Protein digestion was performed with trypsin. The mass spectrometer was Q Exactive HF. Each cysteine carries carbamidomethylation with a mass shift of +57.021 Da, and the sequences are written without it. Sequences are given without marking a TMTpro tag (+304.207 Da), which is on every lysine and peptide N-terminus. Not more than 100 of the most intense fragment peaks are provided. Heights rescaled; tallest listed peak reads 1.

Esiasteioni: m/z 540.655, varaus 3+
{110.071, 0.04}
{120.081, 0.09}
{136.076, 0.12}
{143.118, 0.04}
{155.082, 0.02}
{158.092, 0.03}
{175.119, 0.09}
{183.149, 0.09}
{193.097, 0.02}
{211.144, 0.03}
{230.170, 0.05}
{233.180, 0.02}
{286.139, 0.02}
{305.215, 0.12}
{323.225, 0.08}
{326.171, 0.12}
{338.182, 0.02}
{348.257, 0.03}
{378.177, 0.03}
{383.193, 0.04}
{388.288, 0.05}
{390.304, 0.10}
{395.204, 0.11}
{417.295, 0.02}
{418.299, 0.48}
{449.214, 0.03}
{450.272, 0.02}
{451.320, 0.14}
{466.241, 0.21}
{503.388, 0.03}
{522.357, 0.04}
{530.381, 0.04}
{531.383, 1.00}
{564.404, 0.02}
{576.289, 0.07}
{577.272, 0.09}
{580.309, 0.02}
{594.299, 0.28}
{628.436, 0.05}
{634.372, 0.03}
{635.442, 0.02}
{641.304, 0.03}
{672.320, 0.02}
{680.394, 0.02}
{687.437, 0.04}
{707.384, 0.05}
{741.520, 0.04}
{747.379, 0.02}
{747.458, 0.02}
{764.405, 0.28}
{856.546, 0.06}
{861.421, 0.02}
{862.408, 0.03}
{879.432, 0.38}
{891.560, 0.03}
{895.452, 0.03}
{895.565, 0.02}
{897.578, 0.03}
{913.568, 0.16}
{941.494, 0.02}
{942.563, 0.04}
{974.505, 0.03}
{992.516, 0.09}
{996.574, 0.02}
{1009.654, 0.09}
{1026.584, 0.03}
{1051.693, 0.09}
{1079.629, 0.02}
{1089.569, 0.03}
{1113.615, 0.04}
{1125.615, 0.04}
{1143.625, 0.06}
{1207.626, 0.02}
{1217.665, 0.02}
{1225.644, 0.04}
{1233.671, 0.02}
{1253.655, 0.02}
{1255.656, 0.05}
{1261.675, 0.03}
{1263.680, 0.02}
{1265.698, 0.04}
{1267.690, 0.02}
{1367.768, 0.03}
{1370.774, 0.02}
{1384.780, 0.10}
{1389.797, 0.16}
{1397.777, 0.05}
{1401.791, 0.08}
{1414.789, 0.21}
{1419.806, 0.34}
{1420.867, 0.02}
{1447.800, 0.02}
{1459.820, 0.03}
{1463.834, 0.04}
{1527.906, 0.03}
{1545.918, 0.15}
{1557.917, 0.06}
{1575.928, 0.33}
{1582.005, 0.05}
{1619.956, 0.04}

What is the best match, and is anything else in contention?
#1 ILPLDGLQAGYR - 0.99

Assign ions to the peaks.
- 136.076: imm. Y
- 158.092: y1-NH3
- 175.119: y1
- 183.149: internal LP-CO
- 211.144: internal LP
- 286.139: internal LDG
- 305.215: whole tag
- 326.171: internal PLD
- 338.182: y2
- 378.177: y3-NH3
- 383.193: internal PLDG
- 390.304: a1
- 395.204: y3
- 418.299: b1
- 449.214: y4-NH3
- 466.241: y4
- 503.388: a2
- 531.383: b2
- 577.272: y5-NH3
- 594.299: y5
- 628.436: b3
- 707.384: y6
- 741.520: b4
- 747.379: y7-NH3
- 764.405: y7
- 856.546: b5
- 861.421: y8-H2O
- 862.408: y8-NH3
- 879.432: y8
- 895.565: b6-H2O
- 913.568: b6
- 974.505: y9-H2O
- 992.516: y9
- 1089.569: y10

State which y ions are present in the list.
y1, y2, y3, y4, y5, y6, y7, y8, y9 and y10.

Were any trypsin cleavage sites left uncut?
Zero.

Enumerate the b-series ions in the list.
b1, b2, b3, b4, b5 and b6.

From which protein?
1-phosphatidylinositol 4,5-bisphosphate phosphodiesterase beta-4 (Plcb4, Q9QW07), residues 786 to 797 (other genes whose proteins hold it: 1).